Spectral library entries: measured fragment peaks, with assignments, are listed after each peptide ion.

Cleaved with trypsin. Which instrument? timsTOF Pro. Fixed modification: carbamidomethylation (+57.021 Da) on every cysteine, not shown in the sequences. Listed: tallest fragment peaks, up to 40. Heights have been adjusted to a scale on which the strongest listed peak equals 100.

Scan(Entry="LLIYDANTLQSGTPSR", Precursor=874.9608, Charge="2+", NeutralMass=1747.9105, data=[(227.173, 7, "b2+"), (340.258, 13, "b3+"), (341.254, 3), (359.202, 16, "y3+"), (460.252, 4, "y4+"), (475.326, 5, "a4+"), (503.324, 4, "b4+"), (517.269, 13, "y5+"), (526.327, 4), (576.299, 5), (604.302, 27, "y6+"), (623.806, 4, "y12++"), (660.298, 5), (689.391, 8, "b6+"), (696.330, 3, "y13-H2O++"), (732.361, 22, "y7+"), (791.389, 4), (804.432, 3), (845.445, 21, "y8+"), (865.452, 6), (886.455, 5, "b8-H2O+"), (904.475, 6, "b8+"), (946.494, 10, "y9+"), (1059.531, 3), (1060.536, 29, "y10+"), (1131.571, 10, "y11+"), (1228.573, 4, "y12-H2O+"), (1246.600, 42, "y12+"), (1392.645, 7, "y13-NH3+"), (1409.661, 100, "y13+"), (1504.727, 13, "y14-H2O+"), (1522.748, 42, "y14+"), (1635.835, 7, "y15+"), (1729.773, 3), (1731.900, 9), (1732.710, 3), (1748.921, 29, "p+"), (1749.783, 8), (1751.704, 9), (2165.071, 6)])
Estimated probability: 99%

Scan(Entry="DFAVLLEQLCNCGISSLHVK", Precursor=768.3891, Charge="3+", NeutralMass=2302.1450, data=[(235.106, 47, "a2+"), (236.103, 10), (263.099, 19, "b2+"), (334.138, 86, "b3+"), (356.216, 12, "LLE internal"), (433.206, 23, "b4+"), (496.323, 12, "y4+"), (501.266, 11), (546.289, 49, "b5+"), (630.284, 12), (637.803, 10, "y11++"), (638.811, 12), (694.355, 14, "y12++"), (694.810, 11), (723.074, 11), (745.837, 11), (749.851, 11, "y13-NH3++"), (750.363, 15), (787.281, 16), (805.297, 11), (805.374, 17), (840.497, 28, "y8+"), (871.418, 21), (936.477, 30), (937.983, 11), (1000.532, 29, "y9+"), (1114.549, 18, "y10+"), (1274.601, 30, "y11+"), (1339.766, 61), (1387.673, 37, "y12+"), (1515.739, 27, "y13+"), (1518.650, 12), (1537.655, 52), (1626.762, 54, "y14-H2O+"), (1644.786, 43, "y14+"), (1757.863, 100, "y15+"), (1852.922, 51, "y16-H2O+"), (1870.949, 88, "y16+"), (1970.010, 60, "y17+"), (2041.056, 85, "y18+")])
Estimated probability: 99%

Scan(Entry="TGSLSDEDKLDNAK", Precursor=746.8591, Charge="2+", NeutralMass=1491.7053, data=[(332.192, 1, "y3+"), (446.215, 3), (480.724, 1), (560.308, 2, "y5+"), (561.250, 1, "b6+"), (631.789, 1), (659.320, 2), (667.825, 4, "y12++"), (688.395, 1, "y6+"), (696.335, 6, "y13++"), (706.407, 1), (720.837, 1), (803.345, 1), (916.430, 1), (932.468, 4, "y8+"), (960.423, 1), (1047.488, 2, "y9+"), (1117.511, 1), (1134.525, 12, "y10+"), (1161.515, 1, "b11+"), (1247.607, 7, "y11+"), (1456.682, 3), (1474.694, 13), (1492.707, 100, "p+")])
Estimated probability: 99%

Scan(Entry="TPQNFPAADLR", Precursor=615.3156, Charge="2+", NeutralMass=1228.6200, data=[(288.199, 22, "y2+"), (340.159, 16, "PQN internal"), (355.158, 7, "PAAD internal"), (369.154, 9), (386.176, 44), (386.198, 7, "y3-NH3+"), (395.216, 12, "y7++"), (398.223, 7), (421.212, 9), (422.047, 8), (425.165, 7), (441.204, 12, "b4+"), (450.165, 7), (457.240, 7, "y4-NH3+"), (461.184, 8), (474.262, 9, "y4+"), (481.220, 8), (501.185, 7), (544.298, 13), (545.252, 15), (568.315, 24), (574.271, 8), (596.311, 56), (606.807, 11, "p-NH3++"), (618.381, 22), (642.352, 100, "y6+"), (642.369, 12), (664.325, 15), (713.844, 8), (719.426, 27), (755.336, 32), (789.420, 60, "y7+"), (841.432, 17), (848.474, 19), (869.419, 17), (903.465, 63, "y8+"), (977.505, 11), (978.524, 16), (1031.519, 27, "y9+"), (1043.485, 7)])
Estimated probability: 99%

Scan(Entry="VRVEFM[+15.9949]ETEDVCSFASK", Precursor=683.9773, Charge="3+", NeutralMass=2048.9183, data=[(234.145, 36, "y2+"), (306.145, 39, "SFA internal"), (389.701, 70, "b6++"), (395.139, 43, "CSF internal"), (408.225, 52), (422.722, 36), (427.150, 61), (456.290, 63), (484.284, 84, "b4+"), (487.892, 66), (528.290, 43), (534.259, 43), (539.284, 38, "y5+"), (540.291, 67), (585.779, 37), (598.285, 44), (601.243, 62), (603.270, 77), (631.270, 69), (631.353, 100, "b5+"), (650.547, 42), (657.299, 68), (662.659, 57), (662.975, 37), (672.637, 57), (676.316, 37, "b11++"), (699.321, 70, "y6+"), (724.190, 37), (728.307, 62), (734.346, 73), (778.373, 38), (818.321, 40), (830.283, 42), (844.434, 45), (850.376, 37), (891.383, 37), (908.427, 52), (913.400, 56, "y8+"), (974.531, 41), (1143.490, 55, "y10+")])
Estimated probability: 99%